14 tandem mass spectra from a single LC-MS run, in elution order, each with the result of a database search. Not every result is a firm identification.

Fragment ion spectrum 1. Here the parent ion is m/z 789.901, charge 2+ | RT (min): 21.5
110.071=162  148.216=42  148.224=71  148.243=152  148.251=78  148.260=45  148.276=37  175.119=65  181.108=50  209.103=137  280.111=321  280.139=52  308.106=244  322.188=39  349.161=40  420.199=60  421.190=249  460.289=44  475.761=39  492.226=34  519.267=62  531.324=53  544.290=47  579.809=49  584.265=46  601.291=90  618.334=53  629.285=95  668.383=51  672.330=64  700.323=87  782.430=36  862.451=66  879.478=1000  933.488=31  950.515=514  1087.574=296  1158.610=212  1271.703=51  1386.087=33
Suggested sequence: C[Carbamidomethyl]FLAHAPNHAVVSR (prob. 0.99)
Modifications: carbamidomethylation on C1
Intensity explained: 90%
Bond coverage: 10 of 13
Organism: Felis catus
Measured neutral mass: 1577.787 Da
Annotated peaks: 175.119 is y1 +R; 460.289 is y4 +VVS; 531.324 is y5 +A; 668.383 is y6 +H; 782.430 is y7 +N; 879.478 is y8 +P; 950.515 is y9 +A; 475.761 is y9(2+); 1087.574 is y10 +H; 544.290 is y10(2+); 1158.610 is y11 +A; 579.809 is y11(2+); 1271.703 is y12 +L; 308.106 is b2 +C[Carbamidomethyl]F; 421.190 is b3 +L; 492.226 is b4 +A; 629.285 is b5 +H; 700.323 is b6 +A; 862.451 is y8-NH3; 933.488 is y9-NH3; 280.111 is a2; 601.291 is a5; 672.330 is a6; 181.108 is internal AH-CO; 209.103 is internal AH; 280.139 is internal AHA; 322.188 is internal LAH; 349.161 is internal PNH; 420.199 is internal HAPN; 519.267 is internal PNHAV; 618.334 is internal PNHAVV; 110.071 is H immonium

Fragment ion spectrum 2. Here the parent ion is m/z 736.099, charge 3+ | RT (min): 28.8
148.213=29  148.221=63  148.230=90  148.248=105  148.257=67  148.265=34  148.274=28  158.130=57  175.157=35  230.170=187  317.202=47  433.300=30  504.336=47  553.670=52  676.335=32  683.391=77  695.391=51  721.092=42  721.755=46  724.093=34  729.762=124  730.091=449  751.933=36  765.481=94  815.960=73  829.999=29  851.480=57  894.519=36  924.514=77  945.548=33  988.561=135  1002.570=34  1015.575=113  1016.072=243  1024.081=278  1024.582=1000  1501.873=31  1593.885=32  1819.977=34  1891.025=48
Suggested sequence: [TMT6plex]-STEEARK[TMT6plex]ELQAAGK[TMT6plex] isolated at M+1 (prob. 0.99)
Modifications: a TMT 6/10/11-plex tag on the N-terminus, a TMT 6/10/11-plex tag on K7 and a TMT 6/10/11-plex tag on K14
Intensity explained: 33%
Bond coverage: 10 of 13
Organism: Felis catus
Measured neutral mass: 2205.275 Da (M+1 peak)
Annotated peaks: 433.300 is y2 +GK[TMT6plex]; 504.336 is y3 +A; 945.548 is y7; 765.481 is y10(2+) +ARK[TMT6plex]; 829.999 is y11(2+) +E; 553.670 is y11(3+); 894.519 is y12(2+) +E; 317.202 is b1 +[TMT6plex]-S; 676.335 is b4 +TEE; 695.391 is b8(2+); 751.933 is b9(2+) +L; 815.960 is b10(2+) +Q; 851.480 is b11(2+) +A; 729.762 is prec-H2O(3+); 730.091 is prec-NH3(3+); 230.170 is whole tag

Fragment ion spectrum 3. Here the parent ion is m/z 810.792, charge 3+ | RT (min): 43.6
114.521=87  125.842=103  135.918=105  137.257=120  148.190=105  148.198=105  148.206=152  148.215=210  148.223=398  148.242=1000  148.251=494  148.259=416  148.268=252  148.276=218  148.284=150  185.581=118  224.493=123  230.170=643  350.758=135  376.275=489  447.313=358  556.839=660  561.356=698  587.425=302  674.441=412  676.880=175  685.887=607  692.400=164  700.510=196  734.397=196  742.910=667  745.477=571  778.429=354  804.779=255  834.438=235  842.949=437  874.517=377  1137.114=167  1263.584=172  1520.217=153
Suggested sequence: [TMT6plex]-K[TMT6plex]LPAEN[Deamidated]GSNNAEALNAK[TMT6plex] isolated at M+1 (prob. 0.90)
Modifications: a TMT 6/10/11-plex tag on the N-terminus, a TMT 6/10/11-plex tag on K1, deamidation on N6 and a TMT 6/10/11-plex tag on K17
Intensity explained: 62%
Bond coverage: 11 of 16
Organism: Felis catus
Measured neutral mass: 2429.354 Da (M+1 peak)
Annotated peaks: 376.275 is y1 +K[TMT6plex]; 447.313 is y2 +A; 561.356 is y3 +N; 674.441 is y4 +L; 745.477 is y5 +A; 874.517 is y6 +E; 587.425 is b1 +[TMT6plex]-K[TMT6plex]; 700.510 is b2 +L; 350.758 is b2(2+); 556.839 is b6(2+); 685.887 is b9(2+) +GSN; 742.910 is b10(2+) +N; 778.429 is b11(2+) +A; 842.949 is b12(2+) +E; 676.880 is b9-H2O(2+); 734.397 is b10-NH3(2+); 834.438 is b12-NH3(2+); 804.779 is prec-NH3(3+); 230.170 is whole tag

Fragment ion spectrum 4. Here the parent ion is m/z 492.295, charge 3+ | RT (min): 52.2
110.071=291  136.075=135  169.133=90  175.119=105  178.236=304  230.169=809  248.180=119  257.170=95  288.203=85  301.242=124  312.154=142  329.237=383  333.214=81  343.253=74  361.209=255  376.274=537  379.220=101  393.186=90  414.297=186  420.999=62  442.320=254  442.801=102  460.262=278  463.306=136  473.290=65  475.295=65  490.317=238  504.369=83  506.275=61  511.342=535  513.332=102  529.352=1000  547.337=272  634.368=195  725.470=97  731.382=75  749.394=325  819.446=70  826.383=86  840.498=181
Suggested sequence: [TMT6plex]-VLSPVDSGNK[TMT6plex] isolated at M+1 (prob. 0.99)
Modifications: a TMT 6/10/11-plex tag on the N-terminus and a TMT 6/10/11-plex tag on K10
Intensity explained: 63%
Bond coverage: 8 of 9
Organism: Felis catus
Measured neutral mass: 1473.863 Da (M+1 peak)
Annotated peaks: 376.274 is y1 +K[TMT6plex]; 490.317 is y2 +N; 547.337 is y3 +G; 634.368 is y4 +S; 749.394 is y5 +D; 329.237 is b1 +[TMT6plex]-V; 442.320 is b2 +L; 529.352 is b3 +S; 725.470 is b5 +PV; 840.498 is b6 +D; 473.290 is y2-NH3; 731.382 is y5-H2O; 511.342 is b3-H2O; 301.242 is a1; 312.154 is internal PVD; 230.169 is whole tag

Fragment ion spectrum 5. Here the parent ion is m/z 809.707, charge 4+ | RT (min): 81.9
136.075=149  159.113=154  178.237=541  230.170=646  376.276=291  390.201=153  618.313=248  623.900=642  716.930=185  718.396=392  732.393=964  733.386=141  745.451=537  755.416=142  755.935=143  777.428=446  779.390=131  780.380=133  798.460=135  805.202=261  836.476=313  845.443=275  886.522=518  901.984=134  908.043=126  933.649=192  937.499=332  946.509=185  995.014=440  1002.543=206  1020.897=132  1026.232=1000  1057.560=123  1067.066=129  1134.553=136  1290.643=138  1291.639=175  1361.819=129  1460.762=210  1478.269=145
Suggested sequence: [TMT6plex]-C[Carbamidomethyl]VEISC[Carbamidomethyl]QK[TMT6plex]PEIAN[Deamidated]GNAASLK[TMT6plex]K[TMT6plex] isolated at M+1 (prob. 0.90)
Modifications: a TMT 6/10/11-plex tag on the N-terminus, carbamidomethylation on C1, carbamidomethylation on C6, a TMT 6/10/11-plex tag on K8, deamidation on N13, a TMT 6/10/11-plex tag on K20 and a TMT 6/10/11-plex tag on K21
Intensity explained: 48%
Bond coverage: 9 of 20
Organism: Felis catus
Measured neutral mass: 3234.799 Da (M+1 peak)
Annotated peaks: 376.276 is y1 +K[TMT6plex]; 933.649 is y4 +SLK[TMT6plex]; 623.900 is y8(2+); 1361.819 is y9 +N[Deamidated]; 716.930 is y10(2+) +A; 886.522 is y13(2+) +PEI; 390.201 is b1 +[TMT6plex]-C[Carbamidomethyl]; 618.313 is b3 +VE; 732.393 is b8(2+); 845.443 is b10(2+) +PE; 901.984 is b11(2+) +I; 937.499 is b12(2+) +A; 995.014 is b13(2+) +N[Deamidated]; 805.202 is prec-NH3(4+); 733.386 is internal SC[Carbamidomethyl]QK[TMT6plex]; 230.170 is whole tag

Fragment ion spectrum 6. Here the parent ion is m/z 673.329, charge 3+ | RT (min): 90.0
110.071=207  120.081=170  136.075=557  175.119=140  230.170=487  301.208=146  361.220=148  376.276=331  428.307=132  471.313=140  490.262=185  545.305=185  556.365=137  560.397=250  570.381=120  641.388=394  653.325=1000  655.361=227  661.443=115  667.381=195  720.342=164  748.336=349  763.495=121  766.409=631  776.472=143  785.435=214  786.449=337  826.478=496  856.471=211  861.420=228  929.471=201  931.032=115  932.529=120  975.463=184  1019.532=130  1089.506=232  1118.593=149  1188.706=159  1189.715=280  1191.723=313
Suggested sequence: NNRESFLNNYIYEVSR (prob. 0.99)
Modifications: none
Intensity explained: 42%
Bond coverage: 9 of 15
Organism: Felis catus
Measured neutral mass: 2016.965 Da
Annotated peaks: 175.119 is y1 +R; 361.220 is y3 +VS; 490.262 is y4 +E; 653.325 is y5 +Y; 766.409 is y6 +I; 929.471 is y7 +Y; 748.336 is b6; 861.420 is b7 +L; 975.463 is b8 +N; 1089.506 is b9 +N; 720.342 is a6; 120.081 is F immonium; 136.075 is Y immonium

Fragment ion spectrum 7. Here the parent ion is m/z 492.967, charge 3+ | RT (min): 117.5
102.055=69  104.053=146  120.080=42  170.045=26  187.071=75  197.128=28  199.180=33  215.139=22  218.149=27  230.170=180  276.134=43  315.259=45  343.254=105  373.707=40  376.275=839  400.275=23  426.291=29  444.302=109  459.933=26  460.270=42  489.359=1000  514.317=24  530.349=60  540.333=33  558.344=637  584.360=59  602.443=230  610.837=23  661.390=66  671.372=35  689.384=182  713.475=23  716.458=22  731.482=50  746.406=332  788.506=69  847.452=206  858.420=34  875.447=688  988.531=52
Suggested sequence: [TMT6plex]-LTNMGEILK[TMT6plex] (prob. 0.99)
Modifications: a TMT 6/10/11-plex tag on the N-terminus and a TMT 6/10/11-plex tag on K9
Intensity explained: 92%
Bond coverage: 8 of 8
Organism: Felis catus
Measured neutral mass: 1475.879 Da
Annotated peaks: 376.275 is y1 +K[TMT6plex]; 489.359 is y2 +L; 602.443 is y3 +I; 731.482 is y4 +E; 788.506 is y5 +G; 343.254 is b1 +[TMT6plex]-L; 444.302 is b2 +T; 558.344 is b3 +N; 689.384 is b4 +M; 746.406 is b5 +G; 875.447 is b6 +E; 988.531 is b7 +I; 713.475 is y4-H2O; 426.291 is b2-H2O; 540.333 is b3-H2O; 671.372 is b4-H2O; 858.420 is b6-NH3; 315.259 is a1; 530.349 is a3; 661.390 is a4; 847.452 is a6; 187.071 is internal GE; 102.055 is E immonium; 104.053 is M immonium; 230.170 is whole tag

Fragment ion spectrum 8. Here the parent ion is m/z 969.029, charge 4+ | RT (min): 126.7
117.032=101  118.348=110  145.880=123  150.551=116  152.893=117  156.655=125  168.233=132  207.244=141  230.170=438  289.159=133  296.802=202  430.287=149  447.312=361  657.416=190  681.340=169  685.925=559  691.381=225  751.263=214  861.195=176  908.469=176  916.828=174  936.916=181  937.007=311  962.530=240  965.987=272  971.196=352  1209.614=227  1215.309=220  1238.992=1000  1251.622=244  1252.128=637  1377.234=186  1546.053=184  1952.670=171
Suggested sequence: [TMT6plex]-VTVAGLAGK[TMT6plex]DPVQC[Carbamidomethyl]SRDVLIC[Carbamidomethyl]PDASLEDAK[TMT6plex] isolated at M+1 (prob. 0.60)
Measured neutral mass: 3872.087 Da (M+1 peak)
Annotated peaks: 447.312 is y2 +AK[TMT6plex]; 691.381 is y4 +ED; 962.530 is y7 +ASL; 1251.622 is y20(2+); 430.287 is b2 +[TMT6plex]-VT; 657.416 is b5 +VAG; 685.925 is b10(2+); 230.170 is whole tag; 1252.128 is y20(2+) isotope

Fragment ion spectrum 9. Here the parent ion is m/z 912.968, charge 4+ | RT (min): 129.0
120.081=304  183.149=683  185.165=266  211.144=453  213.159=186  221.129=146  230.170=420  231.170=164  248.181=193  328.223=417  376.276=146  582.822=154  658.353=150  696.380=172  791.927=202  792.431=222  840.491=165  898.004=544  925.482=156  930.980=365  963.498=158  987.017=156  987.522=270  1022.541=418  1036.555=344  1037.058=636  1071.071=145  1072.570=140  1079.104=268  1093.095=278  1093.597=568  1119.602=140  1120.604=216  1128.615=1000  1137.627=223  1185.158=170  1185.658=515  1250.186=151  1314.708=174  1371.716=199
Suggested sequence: IVTSTYK[TMT6plex]DGK[TMT6plex]GADYNLAIEENC[Carbamidomethyl]TFGDPIV (prob. 0.90)
Modifications: a TMT 6/10/11-plex tag on K7, a TMT 6/10/11-plex tag on K10 and carbamidomethylation on C22
Intensity explained: 52%
Bond coverage: 10 of 28
Organism: Felis catus
Measured neutral mass: 3647.843 Da
Annotated peaks: 231.170 is y2 +IV; 328.223 is y3 +P; 213.159 is b2 +IV; 1137.627 is b8; 840.491 is b12(2+); 898.004 is b13(2+) +D; 1036.555 is b15(2+) +YN; 1093.095 is b16(2+) +L; 1128.615 is b17(2+) +A; 1185.158 is b18(2+) +I; 1120.604 is b8-NH3; 1119.602 is b17-H2O(2+); 185.165 is a2; 120.081 is F immonium; 230.170 is whole tag; 1037.058 is b15(2+) isotope; 1093.597 is b16(2+) isotope

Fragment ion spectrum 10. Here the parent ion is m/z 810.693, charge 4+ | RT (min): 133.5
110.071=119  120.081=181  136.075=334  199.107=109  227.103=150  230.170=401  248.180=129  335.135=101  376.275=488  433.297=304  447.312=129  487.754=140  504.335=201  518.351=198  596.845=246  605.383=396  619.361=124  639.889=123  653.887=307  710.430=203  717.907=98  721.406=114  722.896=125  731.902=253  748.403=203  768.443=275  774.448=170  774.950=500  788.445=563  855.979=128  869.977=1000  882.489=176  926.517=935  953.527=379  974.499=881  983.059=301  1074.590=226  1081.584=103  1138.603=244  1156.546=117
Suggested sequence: [TMT6plex]-LSEVAK[TMT6plex]EC[Carbamidomethyl]SIYLIGGSVPEEDAGK[TMT6plex] isolated at M+1 (prob. 0.90)
Modifications: a TMT 6/10/11-plex tag on the N-terminus, a TMT 6/10/11-plex tag on K6, carbamidomethylation on C8 and a TMT 6/10/11-plex tag on K24
Intensity explained: 60%
Bond coverage: 11 of 23
Organism: Felis catus
Measured neutral mass: 3238.743 Da (M+1 peak)
Annotated peaks: 376.275 is y1 +K[TMT6plex]; 433.297 is y2 +G; 504.335 is y3 +A; 619.361 is y4 +D; 748.403 is y5 +E; 974.499 is y7 +PE; 487.754 is y7(2+); 731.902 is b9(2+); 788.445 is b10(2+) +I; 869.977 is b11(2+) +Y; 926.517 is b12(2+) +L; 983.059 is b13(2+) +I; 722.896 is b9-H2O(2+); 1074.590 is b16-H2O(2+); 199.107 is internal PE-CO; 227.103 is internal PE; 136.075 is Y immonium; 230.170 is whole tag

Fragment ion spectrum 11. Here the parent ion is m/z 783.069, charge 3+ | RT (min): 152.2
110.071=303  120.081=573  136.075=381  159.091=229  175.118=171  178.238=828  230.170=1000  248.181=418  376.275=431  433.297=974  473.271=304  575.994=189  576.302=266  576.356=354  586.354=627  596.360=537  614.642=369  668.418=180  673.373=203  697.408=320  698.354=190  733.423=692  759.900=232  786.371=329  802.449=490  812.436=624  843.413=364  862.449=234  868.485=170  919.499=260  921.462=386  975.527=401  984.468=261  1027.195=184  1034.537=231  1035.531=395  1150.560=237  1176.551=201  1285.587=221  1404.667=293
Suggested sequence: [TMT6plex]-GWLFWDDGQSIDTYGK[TMT6plex] isolated at M+1 (prob. 0.99)
Modifications: a TMT 6/10/11-plex tag on the N-terminus and a TMT 6/10/11-plex tag on K16
Intensity explained: 48%
Bond coverage: 10 of 15
Organism: Felis catus
Measured neutral mass: 2346.185 Da (M+1 peak)
Annotated peaks: 376.275 is y1 +K[TMT6plex]; 433.297 is y2 +G; 596.360 is y3 +Y; 697.408 is y4 +T; 812.436 is y5 +D; 473.271 is b2 +[TMT6plex]-GW; 586.354 is b3 +L; 733.423 is b4 +F; 919.499 is b5 +W; 1034.537 is b6 +D; 120.081 is F immonium; 136.075 is Y immonium; 159.091 is W immonium; 230.170 is whole tag

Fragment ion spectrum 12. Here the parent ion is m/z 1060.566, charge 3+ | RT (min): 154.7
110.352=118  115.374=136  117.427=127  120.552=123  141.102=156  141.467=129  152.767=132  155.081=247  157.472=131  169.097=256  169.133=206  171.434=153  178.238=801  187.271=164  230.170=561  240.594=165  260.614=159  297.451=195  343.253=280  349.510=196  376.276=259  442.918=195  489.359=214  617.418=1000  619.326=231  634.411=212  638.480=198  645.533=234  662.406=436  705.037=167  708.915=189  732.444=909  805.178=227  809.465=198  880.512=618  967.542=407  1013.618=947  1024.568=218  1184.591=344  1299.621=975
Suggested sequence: [TMT6plex]-IVGYFASGC[Carbamidomethyl]DPSIM[Oxidation]GIGPVPAIN[Deamidated]GALK[TMT6plex] (prob. 0.90)
Modifications: a TMT 6/10/11-plex tag on the N-terminus, carbamidomethylation on C9, oxidation on M14, deamidation on N23 and a TMT 6/10/11-plex tag on K27
Intensity explained: 64%
Bond coverage: 12 of 26
Organism: Felis catus
Measured neutral mass: 3178.676 Da
Annotated peaks: 376.276 is y1 +K[TMT6plex]; 489.359 is y2 +L; 617.418 is y4 +GA; 732.444 is y5 +N[Deamidated]; 1013.618 is y8 +PAI; 343.253 is b1 +[TMT6plex]-I; 662.406 is b4 +VGY; 880.512 is b6 +FA; 967.542 is b7 +S; 1024.568 is b8 +G; 1184.591 is b9 +C[Carbamidomethyl]; 1299.621 is b10 +D; 634.411 is a4; 141.102 is internal PA-CO; 155.081 is internal GP; 169.097 is internal PA; 230.170 is whole tag

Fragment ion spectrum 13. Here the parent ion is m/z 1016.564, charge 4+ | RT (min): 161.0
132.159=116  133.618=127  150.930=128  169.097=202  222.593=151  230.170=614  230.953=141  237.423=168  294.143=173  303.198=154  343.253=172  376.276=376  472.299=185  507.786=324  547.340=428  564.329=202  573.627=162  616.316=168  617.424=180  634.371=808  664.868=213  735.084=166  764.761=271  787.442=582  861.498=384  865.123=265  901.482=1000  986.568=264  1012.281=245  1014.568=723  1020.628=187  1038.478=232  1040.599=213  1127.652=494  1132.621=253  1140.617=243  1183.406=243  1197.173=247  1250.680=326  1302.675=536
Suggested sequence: [TMT6plex]-LELSDNIISGGLEVLAEK[TMT6plex]C[Carbamidomethyl]PNLTYLNLSGNK[TMT6plex] isolated at M+1 (prob. 0.90)
Modifications: a TMT 6/10/11-plex tag on the N-terminus, a TMT 6/10/11-plex tag on K18, carbamidomethylation on C19 and a TMT 6/10/11-plex tag on K31
Intensity explained: 59%
Bond coverage: 14 of 30
Organism: Felis catus
Measured neutral mass: 4062.227 Da (M+1 peak)
Annotated peaks: 376.276 is y1 +K[TMT6plex]; 547.340 is y3 +GN; 634.371 is y4 +S; 861.498 is y6 +NL; 1040.599 is y14(2+); 1140.617 is y16(2+) +AE; 1197.173 is y17(2+) +L; 343.253 is b1 +[TMT6plex]-L; 472.299 is b2 +E; 787.442 is b5 +LSD; 901.482 is b6 +N; 1014.568 is b7 +I; 1127.652 is b8 +I; 1250.680 is b19(2+); 986.568 is a7; 230.170 is whole tag

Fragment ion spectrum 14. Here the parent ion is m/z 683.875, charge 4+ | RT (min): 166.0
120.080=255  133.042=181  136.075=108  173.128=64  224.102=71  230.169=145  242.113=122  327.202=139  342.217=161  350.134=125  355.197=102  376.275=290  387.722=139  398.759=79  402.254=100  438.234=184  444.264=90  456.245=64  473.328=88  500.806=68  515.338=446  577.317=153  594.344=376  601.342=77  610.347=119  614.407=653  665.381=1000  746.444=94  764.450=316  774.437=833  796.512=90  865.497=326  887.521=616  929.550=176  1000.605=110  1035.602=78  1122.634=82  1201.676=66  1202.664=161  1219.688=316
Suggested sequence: [TMT6plex]-ATLVC[Carbamidomethyl]LISDFYPSSLTVAWK[TMT6plex] isolated at M+3 (prob. 0.90)
Modifications: a TMT 6/10/11-plex tag on the N-terminus, carbamidomethylation on C5 and a TMT 6/10/11-plex tag on K20
Intensity explained: 48%
Bond coverage: 8 of 19
Measured neutral mass: 2731.471 Da (M+3 peak)
Annotated peaks: 376.275 is y1 +K[TMT6plex]; 402.254 is b2 +[TMT6plex]-AT; 515.338 is b3 +L; 614.407 is b4 +V; 774.437 is b5 +C[Carbamidomethyl]; 887.521 is b6 +L; 1000.605 is b7 +I; 1202.664 is b9 +SD; 746.444 is a5; 350.134 is internal SDF; 120.080 is F immonium; 133.042 is C(cam) immonium; 136.075 is Y immonium; 230.169 is whole tag

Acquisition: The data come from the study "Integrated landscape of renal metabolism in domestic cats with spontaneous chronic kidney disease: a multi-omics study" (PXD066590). In terms of species, the sample is from Felis catus. Experimental condition: material: kidney medulla. Proteins were proteolysed with trypsin. Spectra from Orbitrap Fusion Lumos.